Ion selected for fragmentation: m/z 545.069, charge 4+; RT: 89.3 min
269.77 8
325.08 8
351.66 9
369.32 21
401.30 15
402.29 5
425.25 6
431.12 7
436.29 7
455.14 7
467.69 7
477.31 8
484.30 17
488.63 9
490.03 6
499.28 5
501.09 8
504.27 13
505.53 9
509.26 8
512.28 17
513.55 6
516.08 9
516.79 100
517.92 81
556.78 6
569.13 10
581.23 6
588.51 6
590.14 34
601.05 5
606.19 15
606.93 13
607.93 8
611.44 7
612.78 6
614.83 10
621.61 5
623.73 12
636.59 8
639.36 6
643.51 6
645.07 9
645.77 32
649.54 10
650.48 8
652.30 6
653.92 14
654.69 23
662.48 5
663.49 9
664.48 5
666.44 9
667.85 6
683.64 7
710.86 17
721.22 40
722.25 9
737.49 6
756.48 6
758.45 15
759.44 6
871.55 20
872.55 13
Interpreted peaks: 721.22 (b12^2) | 590.14 (y10^2) | 369.32 (y6^2) | 871.55 (b7) | 710.86 (y12^2) | 401.30 (y3) | 758.45 (b6) | 653.92 (y11^2) | 872.55 (b7 13C) | 663.49 (b11^2) | 666.44 (y5) | 759.44 (b6 13C) | 737.49 (y6) | 756.48 (b13^2) | 402.29 (y3 13C)
Rank 1: DLRPYLLKLNVDAQHRLL (0.99)
Modifications: none; Elemental formula: C99H165N29O26; Calculated monoisotopic mass: 2176.2481 Da; Intensity explained: 28%; Bond coverage: 7 of 17; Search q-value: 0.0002; Organism: Schizosaccharomyces pombe; Residues whose order the peaks leave open: D1-L6, L9-V11, Q14-H15, R16-L18

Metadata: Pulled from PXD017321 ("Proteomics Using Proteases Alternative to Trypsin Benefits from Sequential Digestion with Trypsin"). Organism: Schizosaccharomyces pombe OY26. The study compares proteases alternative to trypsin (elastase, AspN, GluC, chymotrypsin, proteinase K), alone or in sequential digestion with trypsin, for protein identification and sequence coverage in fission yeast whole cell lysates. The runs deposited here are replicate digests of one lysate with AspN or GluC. Conditions of this sample: strain: oy26; material: whole cell lysate; extract: in-gel digest with AspN. Proteins were subjected to digestion with Asp-N. Data were collected with CID fragmentation on LTQ Orbitrap Elite. Low-resolution MS/MS; allow 0.5 m/z on fragment masses.